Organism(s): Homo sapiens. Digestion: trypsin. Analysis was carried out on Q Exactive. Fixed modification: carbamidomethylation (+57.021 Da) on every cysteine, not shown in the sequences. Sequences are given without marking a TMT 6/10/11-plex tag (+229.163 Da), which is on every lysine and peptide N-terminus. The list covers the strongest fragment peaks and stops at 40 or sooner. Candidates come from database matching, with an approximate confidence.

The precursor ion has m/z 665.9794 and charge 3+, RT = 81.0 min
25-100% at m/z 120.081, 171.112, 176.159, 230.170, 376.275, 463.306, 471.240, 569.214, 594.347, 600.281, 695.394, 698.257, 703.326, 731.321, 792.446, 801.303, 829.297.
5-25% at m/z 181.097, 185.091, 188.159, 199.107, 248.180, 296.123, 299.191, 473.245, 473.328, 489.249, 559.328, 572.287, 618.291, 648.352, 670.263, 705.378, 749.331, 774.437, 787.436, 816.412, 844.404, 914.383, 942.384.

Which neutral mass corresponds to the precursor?
1994.916 Da, i.e. (m/z − 1.00728) × 3.

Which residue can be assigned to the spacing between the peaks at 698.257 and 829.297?
Between the peaks lies a gap of 131.040, matching methionine (M), for which the residue mass is 131.040.

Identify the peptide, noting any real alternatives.
S(ph)GDEMIFDPTMSK, 0.99

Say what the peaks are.
mz,ion
120.081,imm F
171.112,internal PT-CO
181.097,internal PT-H2O
199.107,internal PT
230.170,whole tag
376.275,y1
463.306,y2
471.240,b3-H3PO4
569.214,b3
594.347,y3
600.281,b4-H3PO4
670.263,a4
695.394,y4
698.257,b4
731.321,b5-H3PO4
774.437,y5-H2O
792.446,y5
801.303,a5
829.297,b5
844.404,b6-H3PO4
914.383,a6
942.384,b6

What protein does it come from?
Eukaryotic translation initiation factor 2 subunit 2 (EIF2S2, P20042), residues 2 to 14.